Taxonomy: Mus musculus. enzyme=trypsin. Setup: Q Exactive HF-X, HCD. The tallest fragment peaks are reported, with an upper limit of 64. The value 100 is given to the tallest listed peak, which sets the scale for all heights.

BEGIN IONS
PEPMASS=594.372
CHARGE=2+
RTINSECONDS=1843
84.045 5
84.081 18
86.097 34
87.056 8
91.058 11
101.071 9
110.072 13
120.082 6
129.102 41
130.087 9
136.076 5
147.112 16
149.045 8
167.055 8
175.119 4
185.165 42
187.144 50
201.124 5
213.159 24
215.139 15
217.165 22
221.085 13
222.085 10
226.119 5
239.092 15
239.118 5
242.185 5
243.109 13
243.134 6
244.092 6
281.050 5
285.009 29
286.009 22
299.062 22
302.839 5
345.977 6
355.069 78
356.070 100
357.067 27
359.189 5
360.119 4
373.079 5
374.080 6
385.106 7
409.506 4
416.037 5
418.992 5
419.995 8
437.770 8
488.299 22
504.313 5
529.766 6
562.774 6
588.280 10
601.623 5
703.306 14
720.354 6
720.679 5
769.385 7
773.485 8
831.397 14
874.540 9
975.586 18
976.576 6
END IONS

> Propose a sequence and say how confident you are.
* LVTTGVLKQTK (99%)

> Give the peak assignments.
  84.045 immonium Q-NH3
  84.081 immonium K-NH3
  86.097 immonium L/I
  101.071 immonium Q
  129.102 y1-H2O
  130.087 y1-NH3
  147.112 y1
  185.165 a2
  213.159 b2
  359.189 y3-NH3
  437.770 y8++
  488.299 y9++
  504.313 y4
  773.485 y7
  874.540 y8
  975.586 y9